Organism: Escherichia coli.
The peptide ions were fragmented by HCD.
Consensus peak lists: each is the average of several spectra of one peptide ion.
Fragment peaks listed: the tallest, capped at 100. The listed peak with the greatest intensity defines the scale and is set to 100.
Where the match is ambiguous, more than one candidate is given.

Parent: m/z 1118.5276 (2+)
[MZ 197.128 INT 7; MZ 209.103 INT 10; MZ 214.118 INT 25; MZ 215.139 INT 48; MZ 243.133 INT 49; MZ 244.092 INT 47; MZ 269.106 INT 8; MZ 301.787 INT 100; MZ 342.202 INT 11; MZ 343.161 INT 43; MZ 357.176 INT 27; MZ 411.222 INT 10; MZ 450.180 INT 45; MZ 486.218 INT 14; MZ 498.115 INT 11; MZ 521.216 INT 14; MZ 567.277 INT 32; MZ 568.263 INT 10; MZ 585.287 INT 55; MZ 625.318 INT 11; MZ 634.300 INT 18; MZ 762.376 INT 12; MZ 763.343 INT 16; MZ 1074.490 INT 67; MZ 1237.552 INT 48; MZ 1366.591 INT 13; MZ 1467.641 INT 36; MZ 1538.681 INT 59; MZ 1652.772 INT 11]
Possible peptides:
* EIVNEIATEYPDVELAHMY, almost certain
Monoisotopic mass: 2235.0406 Da
Order taken from the database: E1-I2, N4-E5, P11-V13, H17-Y19
Fragment matches:
* 1074.490 = y9
* 1538.681 = y13
* 585.287 = b5
* 243.133 = b2
* 215.139 = a2
* 1237.552 = y10
* 244.092 = int NE
* 450.180 = y3
* 343.161 = int VNE
* 1467.641 = y12
* 567.277 = b5-H2O
* 357.176 = int NEI
* 214.118 = int VN
* 634.300 = y5
* 763.343 = y6
* 521.216 = y4
* 1366.591 = y11
* 625.318 = int PDVELA
* 342.202 = b3
* 209.103 = int AH
* 568.263 = b5-NH3
* 269.106 = int HM